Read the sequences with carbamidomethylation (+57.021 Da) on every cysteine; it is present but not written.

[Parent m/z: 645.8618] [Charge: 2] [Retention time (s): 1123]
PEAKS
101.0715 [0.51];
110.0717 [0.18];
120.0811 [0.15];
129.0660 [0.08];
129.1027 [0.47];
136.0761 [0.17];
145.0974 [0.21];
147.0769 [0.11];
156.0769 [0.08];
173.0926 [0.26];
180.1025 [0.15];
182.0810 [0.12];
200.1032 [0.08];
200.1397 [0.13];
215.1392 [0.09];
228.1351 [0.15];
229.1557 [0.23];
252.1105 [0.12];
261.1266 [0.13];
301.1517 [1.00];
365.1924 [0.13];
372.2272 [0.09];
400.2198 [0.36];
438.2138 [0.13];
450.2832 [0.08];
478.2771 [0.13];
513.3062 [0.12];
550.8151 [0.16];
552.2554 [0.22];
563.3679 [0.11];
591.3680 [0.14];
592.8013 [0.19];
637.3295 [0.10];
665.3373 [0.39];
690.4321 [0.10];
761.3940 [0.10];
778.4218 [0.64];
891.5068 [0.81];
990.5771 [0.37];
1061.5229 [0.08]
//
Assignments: 101.0715 is immonium Q; 110.0717 is immonium H; 129.0660 is y_1-H2O; 145.0974 is a_2; 147.0769 is y_1; 173.0926 is b_2; 200.1032 is AQ internal; 200.1397 is QV-CO internal; 228.1351 is QV internal; 252.1105 is NH internal; 301.1517 is b_3; 365.1924 is LNH internal; 372.2272 is a_4; 400.2198 is b_4; 438.2138 is y_4; 478.2771 is ILNH internal; 513.3062 is b_5; 552.2554 is y_5; 665.3373 is y_6; 761.3940 is y_7-NH3; 778.4218 is y_7; 891.5068 is y_8; 990.5771 is b_9
Peptide candidates:
  TAQVIILNHPGQ, probability 99%
Modifications: none | Formula: C57H95N17O17 | Calculated monoisotopic mass: 1289.7092 Da | Precursor mass error: -0.1 ppm | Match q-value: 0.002 | Observed mass: 1289.709 Da

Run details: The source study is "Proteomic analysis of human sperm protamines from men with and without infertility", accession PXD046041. This one is from Homo sapiens. Experimental condition: material: sperm; extract: acid-extracted protamines, gel bands of protamine 1 and 2. The protease used was chymotrypsin. Tandem mass spectra were obtained on Orbitrap Fusion Lumos.